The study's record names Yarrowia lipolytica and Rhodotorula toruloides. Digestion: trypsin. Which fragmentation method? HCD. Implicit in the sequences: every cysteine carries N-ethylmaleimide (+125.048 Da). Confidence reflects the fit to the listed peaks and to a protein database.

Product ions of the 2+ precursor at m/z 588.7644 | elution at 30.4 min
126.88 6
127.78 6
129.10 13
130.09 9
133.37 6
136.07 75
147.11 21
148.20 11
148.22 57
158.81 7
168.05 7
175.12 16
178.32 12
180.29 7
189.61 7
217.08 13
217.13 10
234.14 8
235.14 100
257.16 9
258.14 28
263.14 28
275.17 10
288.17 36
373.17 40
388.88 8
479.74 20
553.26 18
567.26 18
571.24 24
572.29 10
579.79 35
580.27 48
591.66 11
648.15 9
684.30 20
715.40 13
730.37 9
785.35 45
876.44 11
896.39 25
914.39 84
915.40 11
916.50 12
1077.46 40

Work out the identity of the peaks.
- a2, 235.14
- y7, 914.39
- imm. Y, 136.07
- y6, 785.35
- y8, 1077.46
- y3-NH3, 373.17
- y2-NH3, 258.14
- b2, 263.14
- y7-H2O, 896.39
- y1, 147.11
- y5, 684.30
- y4, 553.26
- y1-H2O, 129.10
- y2, 275.17
- y1-NH3, 130.09
- y2-H2O, 257.16

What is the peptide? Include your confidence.
VYETMYDQK (confidence 0.99)

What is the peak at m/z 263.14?
m/z 263.14 is identified as b2, representing the first 2 residues (VY), charge 1+.